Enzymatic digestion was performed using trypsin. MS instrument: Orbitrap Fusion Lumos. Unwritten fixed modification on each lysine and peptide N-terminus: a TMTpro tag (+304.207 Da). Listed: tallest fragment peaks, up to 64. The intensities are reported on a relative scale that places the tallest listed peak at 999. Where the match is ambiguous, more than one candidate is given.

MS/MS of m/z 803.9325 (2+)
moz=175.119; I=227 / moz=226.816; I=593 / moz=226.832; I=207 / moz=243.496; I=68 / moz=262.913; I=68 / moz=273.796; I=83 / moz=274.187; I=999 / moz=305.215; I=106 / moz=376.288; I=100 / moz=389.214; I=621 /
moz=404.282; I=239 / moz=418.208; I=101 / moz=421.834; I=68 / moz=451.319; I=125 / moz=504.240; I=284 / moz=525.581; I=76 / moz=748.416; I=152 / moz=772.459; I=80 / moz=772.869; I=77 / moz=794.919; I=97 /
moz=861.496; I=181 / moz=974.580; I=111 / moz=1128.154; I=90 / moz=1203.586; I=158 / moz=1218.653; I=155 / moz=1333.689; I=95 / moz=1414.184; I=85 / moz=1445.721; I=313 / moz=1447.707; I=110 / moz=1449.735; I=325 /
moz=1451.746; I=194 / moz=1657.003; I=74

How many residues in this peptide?
12 residues long.

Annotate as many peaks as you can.
175.119: y1; 274.187: y2; 389.214: y3; 504.240: y4; 1203.586: y11; 404.282: b1; 748.416: b5; 861.496: b6; 974.580: b7; 1218.653: b9; 1333.689: b10; 376.288: a1; 305.215: tag ion

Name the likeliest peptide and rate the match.
VGGTELIEN[Deamidated]DVR (confident, 99%)

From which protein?
Nitrogen assimilation regulatory protein NtrX (ntrX, Q6MIW1), residues 268 to 279.

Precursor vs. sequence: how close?
Compared with the calculated m/z (803.9340), the error amounts to -1.9 ppm.

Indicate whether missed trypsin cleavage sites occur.
None present.